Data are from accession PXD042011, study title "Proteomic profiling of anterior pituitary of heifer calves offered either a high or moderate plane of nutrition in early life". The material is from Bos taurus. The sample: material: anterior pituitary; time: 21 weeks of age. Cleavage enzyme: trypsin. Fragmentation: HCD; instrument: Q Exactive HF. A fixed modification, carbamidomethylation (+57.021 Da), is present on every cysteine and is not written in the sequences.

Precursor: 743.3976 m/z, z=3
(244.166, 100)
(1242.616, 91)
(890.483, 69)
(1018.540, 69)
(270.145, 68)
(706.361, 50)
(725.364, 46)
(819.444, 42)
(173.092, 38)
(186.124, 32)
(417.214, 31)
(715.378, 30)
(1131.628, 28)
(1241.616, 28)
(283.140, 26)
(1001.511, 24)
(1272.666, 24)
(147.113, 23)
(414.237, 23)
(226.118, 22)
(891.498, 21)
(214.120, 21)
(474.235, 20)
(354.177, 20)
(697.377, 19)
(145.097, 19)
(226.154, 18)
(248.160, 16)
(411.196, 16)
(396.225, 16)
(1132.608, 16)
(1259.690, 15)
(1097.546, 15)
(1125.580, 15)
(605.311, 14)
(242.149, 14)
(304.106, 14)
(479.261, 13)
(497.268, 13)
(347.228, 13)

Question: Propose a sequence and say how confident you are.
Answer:
#1 TAAGLTTAGPQQIQALTEEVTK (confidence 0.99)

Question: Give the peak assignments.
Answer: a2 (145.097); y1 (147.113); b2 (173.092); b3-H2O (226.118); internal-QI (242.149); y2 (248.160); b4-H2O (283.140); y3 (347.228); internal-PQQ (354.177); b5-H2O (396.225); internal-GPQQ (411.196); b5 (414.237); b6-H2O (497.268); y5 (605.311); y6 (706.361); y7 (819.444); y8 (890.483); y9-NH3 (1001.511); y9 (1018.540); b12 (1097.546); y10 (1131.628); y11 (1259.690)

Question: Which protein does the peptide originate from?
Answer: Methionine--tRNA ligase, cytoplasmic (MARS1, Q2T9L8), residues 828 to 849.

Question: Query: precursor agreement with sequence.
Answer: Theory gives m/z 743.3971; the error is then +0.6 ppm.

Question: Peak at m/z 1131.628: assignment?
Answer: m/z 1131.628 = y10; the last 10 residues (IQALTEEVTK), charge 1+.